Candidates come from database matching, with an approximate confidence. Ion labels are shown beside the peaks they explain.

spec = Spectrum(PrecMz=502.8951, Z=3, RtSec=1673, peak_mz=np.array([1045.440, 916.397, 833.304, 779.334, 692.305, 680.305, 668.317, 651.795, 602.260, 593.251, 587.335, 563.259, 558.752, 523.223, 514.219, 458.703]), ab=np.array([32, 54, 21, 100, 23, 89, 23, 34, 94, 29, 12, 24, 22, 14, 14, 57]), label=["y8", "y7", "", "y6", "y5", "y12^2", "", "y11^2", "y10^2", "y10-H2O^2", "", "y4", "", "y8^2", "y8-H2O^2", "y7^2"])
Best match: FGVSAEHSESWDR, 0.99
Modified residues: none
Formula: C65H91N19O23
Calculated mass: 1505.6535 Da
Backbone bonds with an ion: 8 of 12
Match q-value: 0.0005
Order not fixed by the main ion series: S4-A5, S10-R13

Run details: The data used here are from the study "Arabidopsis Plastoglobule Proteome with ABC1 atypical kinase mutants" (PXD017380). Taxon: Arabidopsis thaliana. Recorded for this sample: strain: Col-0; time: 2.5 weeks growth; medium: soil, 16 hour photoperiod. The peptides result from digestion with trypsin. The measurements were made on Q Exactive.